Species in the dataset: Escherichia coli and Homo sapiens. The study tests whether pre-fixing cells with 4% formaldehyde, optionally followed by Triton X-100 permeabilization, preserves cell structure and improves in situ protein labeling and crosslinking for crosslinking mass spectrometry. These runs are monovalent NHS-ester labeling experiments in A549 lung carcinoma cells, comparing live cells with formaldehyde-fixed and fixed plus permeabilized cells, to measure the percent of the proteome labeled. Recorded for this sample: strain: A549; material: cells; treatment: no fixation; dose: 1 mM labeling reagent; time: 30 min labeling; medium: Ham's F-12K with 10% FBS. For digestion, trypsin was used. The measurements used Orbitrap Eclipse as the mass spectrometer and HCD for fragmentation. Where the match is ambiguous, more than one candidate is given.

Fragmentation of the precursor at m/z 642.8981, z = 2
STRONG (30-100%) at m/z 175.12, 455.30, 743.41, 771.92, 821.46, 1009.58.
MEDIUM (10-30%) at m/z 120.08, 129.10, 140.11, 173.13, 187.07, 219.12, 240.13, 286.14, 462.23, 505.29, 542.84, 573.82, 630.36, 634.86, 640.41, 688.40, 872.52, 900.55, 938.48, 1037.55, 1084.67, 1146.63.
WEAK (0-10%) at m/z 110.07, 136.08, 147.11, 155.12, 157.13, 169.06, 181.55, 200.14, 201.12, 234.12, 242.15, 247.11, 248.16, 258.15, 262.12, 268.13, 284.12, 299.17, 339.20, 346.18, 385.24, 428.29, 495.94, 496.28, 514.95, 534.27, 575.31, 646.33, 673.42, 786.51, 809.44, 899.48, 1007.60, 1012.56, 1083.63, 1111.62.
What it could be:
1. SIK(prop)NIQK(prop)ITK: uncertain, 40%
2. something unlisted: uncertain, 60%
Peak assignments: 147.11 y1 | 248.16 y2 | 673.42 y5 | 786.51 y6 | 900.55 y7 | 1084.67 y8 | 542.84 y8 2+ | 201.12 b2 | 385.24 b3 | 129.10 y1-H2O | 173.13 a2